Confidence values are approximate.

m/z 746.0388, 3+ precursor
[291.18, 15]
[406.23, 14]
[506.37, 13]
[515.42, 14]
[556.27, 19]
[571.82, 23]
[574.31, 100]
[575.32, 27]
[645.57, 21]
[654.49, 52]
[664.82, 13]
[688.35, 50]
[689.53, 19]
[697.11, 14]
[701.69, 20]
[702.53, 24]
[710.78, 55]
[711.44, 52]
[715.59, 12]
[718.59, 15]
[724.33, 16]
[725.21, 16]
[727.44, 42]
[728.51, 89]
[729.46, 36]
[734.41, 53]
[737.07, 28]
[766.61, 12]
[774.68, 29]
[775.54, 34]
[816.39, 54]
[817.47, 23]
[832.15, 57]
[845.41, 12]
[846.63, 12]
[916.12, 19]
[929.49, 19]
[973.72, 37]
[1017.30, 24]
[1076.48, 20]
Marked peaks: y3+ 291.18, y4+ 406.23, y6+ 574.31, y7+ 688.35, y9+ 816.39, y10+ 929.49, y11+ 1076.48, b7+ 845.41, b11++ 654.49, b12++ 710.78, b15++ 832.15, b17++ 916.12, b18++ 973.72, b19++ 1017.30, y6-H2O+ 556.27, b10-H2O++ 571.82, b11-H2O++ or y13++ 645.57, y6+ iso1 575.32, y7+ iso1 689.53
Peptide: RFNDLQATTLM(+15.99)LAGNPADSGK
Posterior probability: 99%
Molecular formula: C94H154N28O33S
Calculated mass: 2235.0954 Da
Precursor mass error: -0.4 ppm
Bonds covered: 9 of 20
Protein: ESX-3 secretion system protein EccC3 (eccC3, P9WNA9)
Location: 1261-1281
Taxon: Mycobacterium tuberculosis
Measured neutral mass: 2235.095 Da
Stretches of unproven order: R1-A7, T8-L10, A13-G14, P16-A17, G20-K21

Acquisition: The sample under study is from Mycobacterium tuberculosis variant bovis BCG. Recorded for this sample: strain: BCG; material: membrane vesicles; extract: SDS-PAGE in-gel tryptic digest. Digestion was done with trypsin. Acquisition instrument: LTQ Orbitrap Velos Pro. Fragments were measured at unit resolution, so match them within 0.5 m/z.